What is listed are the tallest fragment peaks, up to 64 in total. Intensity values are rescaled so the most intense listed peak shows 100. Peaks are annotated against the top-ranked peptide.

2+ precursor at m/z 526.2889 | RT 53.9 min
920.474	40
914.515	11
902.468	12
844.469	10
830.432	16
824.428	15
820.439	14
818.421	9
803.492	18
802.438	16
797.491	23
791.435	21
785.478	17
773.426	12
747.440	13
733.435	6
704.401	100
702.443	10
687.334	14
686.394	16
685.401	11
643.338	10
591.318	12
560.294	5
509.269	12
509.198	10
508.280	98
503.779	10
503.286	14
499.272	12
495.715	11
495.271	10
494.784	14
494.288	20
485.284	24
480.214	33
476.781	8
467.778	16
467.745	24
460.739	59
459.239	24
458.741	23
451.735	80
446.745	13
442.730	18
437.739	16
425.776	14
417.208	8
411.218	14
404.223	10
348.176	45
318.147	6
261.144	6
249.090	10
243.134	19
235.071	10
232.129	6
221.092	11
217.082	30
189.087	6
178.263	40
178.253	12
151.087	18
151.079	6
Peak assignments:
261.144,y2
348.176,y3
702.443,y6
803.492,y7
249.090,b2
591.318,b5
704.401,b6
791.435,b7
920.474,b8
460.739,b8 2+
243.134,y2-H2O
785.478,y7-H2O
686.394,b6-H2O
773.426,b7-H2O
902.468,b8-H2O
451.735,b8-H2O 2+
221.092,a2
494.288,precursor-CH4SO 2+
189.087,internal SE-CO
217.082,internal SE
Potential peptides:
- M[Oxidation]TTKLISEL - confident, 99%
Formula: C45H82N10O16S; Precursor error: +0.1 ppm; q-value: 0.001; Species: Homo sapiens; Measured neutral mass: 1050.563 Da

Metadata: Sample source (organism): Homo sapiens. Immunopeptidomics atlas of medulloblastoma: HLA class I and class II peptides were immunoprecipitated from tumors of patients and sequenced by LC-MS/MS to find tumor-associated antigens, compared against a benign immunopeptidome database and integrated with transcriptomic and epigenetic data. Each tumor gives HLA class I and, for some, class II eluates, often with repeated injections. The sample: material: brain tumor tissue; clinical group: medulloblastoma; extract: HLA class I immunoprecipitation (W6/32). The analysis was done without digesting the sample with a protease. How were the spectra acquired? On Orbitrap Fusion Lumos, using CID.